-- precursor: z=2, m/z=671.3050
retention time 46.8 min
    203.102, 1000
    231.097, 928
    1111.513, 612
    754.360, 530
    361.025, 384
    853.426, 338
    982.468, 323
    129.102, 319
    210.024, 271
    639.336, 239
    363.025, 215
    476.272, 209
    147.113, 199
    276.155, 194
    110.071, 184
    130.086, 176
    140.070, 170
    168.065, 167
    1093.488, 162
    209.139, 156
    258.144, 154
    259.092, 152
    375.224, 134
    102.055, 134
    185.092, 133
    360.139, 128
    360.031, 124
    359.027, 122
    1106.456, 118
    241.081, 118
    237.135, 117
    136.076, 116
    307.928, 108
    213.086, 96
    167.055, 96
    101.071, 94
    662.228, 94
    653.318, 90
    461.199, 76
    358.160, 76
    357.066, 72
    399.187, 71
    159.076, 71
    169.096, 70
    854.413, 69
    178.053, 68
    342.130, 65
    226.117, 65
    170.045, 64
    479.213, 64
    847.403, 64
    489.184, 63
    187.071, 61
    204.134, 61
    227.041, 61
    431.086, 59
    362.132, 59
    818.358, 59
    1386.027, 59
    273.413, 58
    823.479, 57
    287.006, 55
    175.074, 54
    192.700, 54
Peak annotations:
147.113: y1
276.155: y2
375.224: y3
476.272: y4
639.336: y5
754.360: y6
853.426: y7
982.468: y8
1111.513: y9
231.097: b2
360.139: b3
489.184: b4
129.102: y1-H2O
130.086: y1-NH3
258.144: y2-H2O
213.086: b2-H2O
342.130: b3-H2O
203.102: a2
241.081: EE-H2O internal
259.092: EE internal
358.160: EEV internal
479.213: VDYT internal
102.055: immonium E
136.076: immonium Y
Rank 1: TEEEVDYTVEK
Reliability: 99%
Mods: none
Theoretical neutral mass: 1340.5984 Da
Matched intensity: 60%
Species: Homo sapiens
Neutral mass: 1340.595 Da
Specificity: one end was not made by the enzyme
Stretches of unproven order: T1-E2

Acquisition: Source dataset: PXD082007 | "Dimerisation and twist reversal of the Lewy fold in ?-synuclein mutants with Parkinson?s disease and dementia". The material is from Homo sapiens. Conditions of this sample: material: brain; extract: sarkosyl-insoluble fraction; method: label-free LC-MS/MS, Q Exactive Plus. Enzyme used for proteolysis: trypsin. Fragmentation type: HCD.